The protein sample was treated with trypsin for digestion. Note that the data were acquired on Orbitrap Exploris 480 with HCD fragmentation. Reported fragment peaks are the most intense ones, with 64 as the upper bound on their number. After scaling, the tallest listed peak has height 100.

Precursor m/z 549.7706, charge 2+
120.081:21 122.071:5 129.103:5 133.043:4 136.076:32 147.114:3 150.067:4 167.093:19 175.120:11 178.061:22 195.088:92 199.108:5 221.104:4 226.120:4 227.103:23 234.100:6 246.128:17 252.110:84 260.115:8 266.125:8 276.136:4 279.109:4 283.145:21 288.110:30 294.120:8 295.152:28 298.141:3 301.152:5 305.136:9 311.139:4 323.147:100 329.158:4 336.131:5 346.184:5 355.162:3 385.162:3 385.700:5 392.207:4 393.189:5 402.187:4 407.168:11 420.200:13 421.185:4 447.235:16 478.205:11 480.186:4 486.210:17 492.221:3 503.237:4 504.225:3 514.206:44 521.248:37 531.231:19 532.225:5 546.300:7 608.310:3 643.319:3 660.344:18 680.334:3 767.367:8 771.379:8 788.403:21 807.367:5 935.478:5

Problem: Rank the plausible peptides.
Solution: {"YFQNVTGNR": "high"}

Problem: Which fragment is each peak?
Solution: immonium F (120.081), immonium Y (136.076), y1 (175.120), a2 (283.145), b2 (311.139), y3-NH3 (329.158), y3 (346.184), y7-H2O++ (385.700), b3-H2O (421.185), y4 (447.235), y5 (546.300), y6-NH3 (643.319), y6 (660.344), y7-NH3 (771.379), y7 (788.403), y8 (935.478)

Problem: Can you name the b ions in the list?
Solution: b2.

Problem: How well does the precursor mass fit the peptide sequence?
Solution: Calculated m/z: 549.7700; error: +1.1 ppm.

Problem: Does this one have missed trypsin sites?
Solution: No, none.